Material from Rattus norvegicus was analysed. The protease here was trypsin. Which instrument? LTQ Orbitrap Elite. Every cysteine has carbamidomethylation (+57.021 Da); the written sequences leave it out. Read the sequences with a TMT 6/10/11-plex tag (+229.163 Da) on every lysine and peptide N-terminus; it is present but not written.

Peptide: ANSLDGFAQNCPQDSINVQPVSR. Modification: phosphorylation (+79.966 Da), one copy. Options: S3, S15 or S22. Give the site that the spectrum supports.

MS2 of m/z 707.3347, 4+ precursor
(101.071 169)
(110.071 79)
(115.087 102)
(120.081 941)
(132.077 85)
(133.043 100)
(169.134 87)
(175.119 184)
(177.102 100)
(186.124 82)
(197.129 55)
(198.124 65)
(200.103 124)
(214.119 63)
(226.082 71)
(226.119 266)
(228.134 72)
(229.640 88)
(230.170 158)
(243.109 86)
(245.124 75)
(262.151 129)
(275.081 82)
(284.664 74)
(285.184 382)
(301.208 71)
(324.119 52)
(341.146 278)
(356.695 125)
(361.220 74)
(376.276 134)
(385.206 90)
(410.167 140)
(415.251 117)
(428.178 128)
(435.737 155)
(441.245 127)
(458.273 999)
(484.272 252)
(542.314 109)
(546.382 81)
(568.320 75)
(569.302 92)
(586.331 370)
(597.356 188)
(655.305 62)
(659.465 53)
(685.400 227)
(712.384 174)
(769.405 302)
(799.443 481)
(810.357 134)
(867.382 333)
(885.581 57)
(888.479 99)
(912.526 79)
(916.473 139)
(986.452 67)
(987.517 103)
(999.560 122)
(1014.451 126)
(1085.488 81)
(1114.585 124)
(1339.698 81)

With the modification at S3, the peptide reads ANS(+79.97)LDGFAQNCPQDSINVQPVSR. Ion(s) b5 at 810.357, b6 at 867.382 and b7 at 1014.451: match for S3, no match for S15. There is a fit between y4 at 458.273, y5 at 586.331 and y7 at 799.443 and S3, and none between y4 at 458.273, y5 at 586.331 and y7 at 799.443 and S22.

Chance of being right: 0.99
Fragment annotation:
ion	m/z
immonium Q	101.07
immonium F	120.08
immonium C(cam)	133.04
internal-PV-28	169.13
y1	175.12
internal-NV-28	186.12
internal-PV	197.13
internal-PQ-28	198.12
internal-AQ	200.10
internal-NV	214.12
internal-PQ	226.12
internal-IN	228.13
y4^2	229.64
intact tag	230.17
internal-QN	243.11
y2-17	245.12
y2	262.15
internal-NC	275.08
y5-18^2	284.66
b1	301.21
internal-PQD	341.15
y3	361.22
b2	415.25
internal-PQDS	428.18
y4-17	441.25
y4	458.27
b3-98	484.27
y5-18	568.32
y5-17	569.30
y5	586.33
b4-98	597.36
internal-PQDSIN	655.31
y6	685.40
b5-98	712.38
b6-98	769.41
y7	799.44
b5	810.36
b6	867.38
y8	912.53
b7-98	916.47
a7	986.45
b8-98	987.52
y9	999.56
b7	1014.45
b8	1085.49
y10	1114.59
y12	1339.70